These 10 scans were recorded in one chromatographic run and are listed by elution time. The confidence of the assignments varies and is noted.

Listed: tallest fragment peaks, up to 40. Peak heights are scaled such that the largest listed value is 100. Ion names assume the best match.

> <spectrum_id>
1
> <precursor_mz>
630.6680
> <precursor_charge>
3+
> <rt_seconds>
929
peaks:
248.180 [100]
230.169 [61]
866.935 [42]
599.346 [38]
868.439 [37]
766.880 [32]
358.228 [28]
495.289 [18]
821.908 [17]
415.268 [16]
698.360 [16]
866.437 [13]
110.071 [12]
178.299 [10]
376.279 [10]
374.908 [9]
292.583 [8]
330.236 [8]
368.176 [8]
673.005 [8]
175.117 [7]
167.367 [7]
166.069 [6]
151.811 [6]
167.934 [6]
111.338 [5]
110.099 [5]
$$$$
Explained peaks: none
Match: not identified

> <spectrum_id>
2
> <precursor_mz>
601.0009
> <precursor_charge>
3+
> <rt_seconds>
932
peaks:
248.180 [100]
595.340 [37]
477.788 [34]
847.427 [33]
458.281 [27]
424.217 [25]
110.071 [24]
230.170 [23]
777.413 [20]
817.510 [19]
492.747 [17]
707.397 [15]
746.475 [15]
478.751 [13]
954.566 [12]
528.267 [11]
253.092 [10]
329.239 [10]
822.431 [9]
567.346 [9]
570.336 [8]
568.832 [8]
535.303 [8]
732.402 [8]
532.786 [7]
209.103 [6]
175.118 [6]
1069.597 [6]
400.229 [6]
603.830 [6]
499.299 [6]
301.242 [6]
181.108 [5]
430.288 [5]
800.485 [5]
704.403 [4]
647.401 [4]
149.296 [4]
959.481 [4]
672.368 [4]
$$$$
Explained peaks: none
Match: no reliable match

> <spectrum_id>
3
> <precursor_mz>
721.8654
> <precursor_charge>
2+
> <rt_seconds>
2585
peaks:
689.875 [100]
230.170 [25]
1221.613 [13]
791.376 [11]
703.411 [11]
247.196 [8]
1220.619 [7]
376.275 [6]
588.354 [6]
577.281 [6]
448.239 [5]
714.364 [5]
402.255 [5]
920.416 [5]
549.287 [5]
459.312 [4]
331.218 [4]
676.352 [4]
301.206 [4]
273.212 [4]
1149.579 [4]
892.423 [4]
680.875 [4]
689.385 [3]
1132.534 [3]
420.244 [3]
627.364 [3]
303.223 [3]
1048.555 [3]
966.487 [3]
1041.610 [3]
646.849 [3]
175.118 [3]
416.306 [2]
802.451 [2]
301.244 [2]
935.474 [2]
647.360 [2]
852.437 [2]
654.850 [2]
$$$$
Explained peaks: none
Match: unassigned

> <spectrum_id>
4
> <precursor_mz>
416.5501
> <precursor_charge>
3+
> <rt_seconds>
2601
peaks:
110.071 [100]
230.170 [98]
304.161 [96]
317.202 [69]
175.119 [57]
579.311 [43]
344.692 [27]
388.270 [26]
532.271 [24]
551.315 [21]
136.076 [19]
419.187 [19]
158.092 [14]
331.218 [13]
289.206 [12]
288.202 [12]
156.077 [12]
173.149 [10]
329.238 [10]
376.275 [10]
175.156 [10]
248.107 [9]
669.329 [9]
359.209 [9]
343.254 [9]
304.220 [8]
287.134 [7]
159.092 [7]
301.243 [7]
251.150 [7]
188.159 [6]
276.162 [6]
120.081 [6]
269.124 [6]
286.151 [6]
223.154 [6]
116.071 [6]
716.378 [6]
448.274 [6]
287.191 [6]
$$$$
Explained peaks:
- y1, 175.12
- y2, 304.16
- y3, 419.19
- y4, 532.27
- y5, 669.33
- b2, 579.31
- y1-NH3, 158.09
- y2-H2O, 286.15
- y2-NH3, 287.13
- a2, 551.32
- internal HL-CO, 223.15
- internal HL, 251.15
- imm H, 110.07
- imm Y, 136.08
- imm W, 159.09
- tag ion, 230.17
Match: (+229.16)-WYHLDER (confidence 95%)
Backbone bonds with an ion: 5 of 6

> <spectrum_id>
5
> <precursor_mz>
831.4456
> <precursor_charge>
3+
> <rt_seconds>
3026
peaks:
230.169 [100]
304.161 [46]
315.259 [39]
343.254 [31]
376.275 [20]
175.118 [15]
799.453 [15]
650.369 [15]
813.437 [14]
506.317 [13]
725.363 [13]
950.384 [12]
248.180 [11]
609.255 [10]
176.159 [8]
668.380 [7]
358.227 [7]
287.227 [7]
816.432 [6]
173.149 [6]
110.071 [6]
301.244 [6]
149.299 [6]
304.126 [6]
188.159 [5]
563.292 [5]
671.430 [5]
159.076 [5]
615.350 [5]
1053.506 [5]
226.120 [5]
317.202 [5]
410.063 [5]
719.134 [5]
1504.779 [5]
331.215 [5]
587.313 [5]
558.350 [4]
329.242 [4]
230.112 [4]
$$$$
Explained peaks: none
Match: no peptide assigned

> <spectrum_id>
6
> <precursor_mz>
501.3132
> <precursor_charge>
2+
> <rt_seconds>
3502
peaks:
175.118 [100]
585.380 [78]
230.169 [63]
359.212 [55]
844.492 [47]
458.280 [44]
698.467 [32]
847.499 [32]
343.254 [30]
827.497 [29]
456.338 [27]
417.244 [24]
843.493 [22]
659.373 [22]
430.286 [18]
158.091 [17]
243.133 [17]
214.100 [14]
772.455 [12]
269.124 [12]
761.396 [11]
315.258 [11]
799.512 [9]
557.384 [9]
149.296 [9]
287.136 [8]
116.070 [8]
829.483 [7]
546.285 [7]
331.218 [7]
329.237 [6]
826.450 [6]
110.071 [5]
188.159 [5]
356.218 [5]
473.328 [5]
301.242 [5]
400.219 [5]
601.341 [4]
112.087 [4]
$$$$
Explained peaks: none
Match: no reliable match

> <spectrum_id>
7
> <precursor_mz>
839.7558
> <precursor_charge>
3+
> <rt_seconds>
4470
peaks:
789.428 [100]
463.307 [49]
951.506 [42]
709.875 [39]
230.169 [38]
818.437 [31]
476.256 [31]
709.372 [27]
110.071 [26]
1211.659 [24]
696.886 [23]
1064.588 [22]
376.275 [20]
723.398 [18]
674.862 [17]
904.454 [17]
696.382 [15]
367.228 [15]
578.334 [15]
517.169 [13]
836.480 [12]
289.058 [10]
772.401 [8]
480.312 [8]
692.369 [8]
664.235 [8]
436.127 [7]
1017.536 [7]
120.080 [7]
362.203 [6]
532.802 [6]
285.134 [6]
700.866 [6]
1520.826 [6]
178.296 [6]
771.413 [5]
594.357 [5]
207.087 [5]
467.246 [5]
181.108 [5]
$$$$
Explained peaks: none
Match: unidentified

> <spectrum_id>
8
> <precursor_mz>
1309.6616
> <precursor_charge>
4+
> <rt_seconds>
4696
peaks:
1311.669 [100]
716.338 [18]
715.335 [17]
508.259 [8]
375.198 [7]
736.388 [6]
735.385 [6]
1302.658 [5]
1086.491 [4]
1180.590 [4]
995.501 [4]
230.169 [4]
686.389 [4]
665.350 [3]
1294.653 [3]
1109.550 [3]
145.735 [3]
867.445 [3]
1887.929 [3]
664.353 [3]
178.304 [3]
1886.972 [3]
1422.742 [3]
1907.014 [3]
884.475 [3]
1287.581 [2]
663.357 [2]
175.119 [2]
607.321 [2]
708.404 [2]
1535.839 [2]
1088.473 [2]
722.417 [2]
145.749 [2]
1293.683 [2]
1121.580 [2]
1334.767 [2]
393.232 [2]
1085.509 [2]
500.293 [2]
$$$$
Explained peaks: none
Match: not identified

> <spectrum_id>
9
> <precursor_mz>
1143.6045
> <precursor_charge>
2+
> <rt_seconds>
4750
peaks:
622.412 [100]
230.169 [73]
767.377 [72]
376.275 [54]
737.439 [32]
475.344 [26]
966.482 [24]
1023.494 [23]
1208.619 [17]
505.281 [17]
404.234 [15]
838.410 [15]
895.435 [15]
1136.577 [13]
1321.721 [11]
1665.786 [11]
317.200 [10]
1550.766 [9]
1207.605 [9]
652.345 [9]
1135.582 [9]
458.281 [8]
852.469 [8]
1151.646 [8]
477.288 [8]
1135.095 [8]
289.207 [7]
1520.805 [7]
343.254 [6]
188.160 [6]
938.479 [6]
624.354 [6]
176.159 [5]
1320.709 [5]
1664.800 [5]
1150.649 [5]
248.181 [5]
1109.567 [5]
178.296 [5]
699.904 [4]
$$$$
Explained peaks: none
Match: none found

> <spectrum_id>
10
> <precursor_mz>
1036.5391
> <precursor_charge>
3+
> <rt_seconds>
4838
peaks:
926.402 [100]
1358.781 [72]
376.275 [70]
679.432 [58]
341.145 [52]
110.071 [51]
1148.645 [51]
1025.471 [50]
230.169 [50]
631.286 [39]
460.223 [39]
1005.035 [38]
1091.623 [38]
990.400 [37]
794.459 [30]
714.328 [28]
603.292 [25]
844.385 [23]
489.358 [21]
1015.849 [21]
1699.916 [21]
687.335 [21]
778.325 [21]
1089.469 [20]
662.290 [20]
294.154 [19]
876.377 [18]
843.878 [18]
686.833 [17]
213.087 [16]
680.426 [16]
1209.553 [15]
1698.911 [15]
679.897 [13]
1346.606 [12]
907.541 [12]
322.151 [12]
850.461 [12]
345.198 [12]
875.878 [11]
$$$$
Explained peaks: none
Match: no peptide assigned

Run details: The study covers Homo sapiens and Mus musculus. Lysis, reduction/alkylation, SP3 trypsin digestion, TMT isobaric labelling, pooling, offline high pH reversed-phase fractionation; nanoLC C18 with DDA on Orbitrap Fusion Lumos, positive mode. Sample conditions: method: TMT isobaric labelling, high pH reversed-phase fractionation, nanoLC-MS/MS DDA; fraction: fraction 11. Digestion enzyme: trypsin. MS/MS fragmentation: HCD.